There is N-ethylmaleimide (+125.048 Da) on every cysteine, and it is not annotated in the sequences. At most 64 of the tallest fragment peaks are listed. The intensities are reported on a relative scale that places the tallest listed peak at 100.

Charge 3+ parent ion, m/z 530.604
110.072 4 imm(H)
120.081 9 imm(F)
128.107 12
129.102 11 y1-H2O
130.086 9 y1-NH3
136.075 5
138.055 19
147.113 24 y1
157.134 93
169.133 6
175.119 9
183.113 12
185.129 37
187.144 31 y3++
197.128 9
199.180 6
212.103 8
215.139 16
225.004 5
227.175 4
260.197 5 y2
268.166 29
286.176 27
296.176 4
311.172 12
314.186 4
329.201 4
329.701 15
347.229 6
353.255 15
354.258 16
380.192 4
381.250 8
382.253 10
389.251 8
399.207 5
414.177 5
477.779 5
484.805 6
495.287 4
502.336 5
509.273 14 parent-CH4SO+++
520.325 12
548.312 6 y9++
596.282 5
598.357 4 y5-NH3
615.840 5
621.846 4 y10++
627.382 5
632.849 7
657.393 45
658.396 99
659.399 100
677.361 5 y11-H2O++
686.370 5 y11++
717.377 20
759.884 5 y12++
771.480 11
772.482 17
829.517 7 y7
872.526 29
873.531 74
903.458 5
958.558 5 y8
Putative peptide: AM[+15.9949]EFHETLQNLLK [very likely, 90%]
PTMs: oxidation on M2 | Calculated mass: 1588.7919 Da | Matched intensity: 15% | Bonds covered: 9 of 12

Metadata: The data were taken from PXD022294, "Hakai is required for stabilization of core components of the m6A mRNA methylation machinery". organism=Drosophila melanogaster. Sample conditions: strain: S2R+; material: cells; genotype: control knockdown (lacZ dsRNA). The proteins were cleaved with trypsin. Setup: Q Exactive Plus, HCD.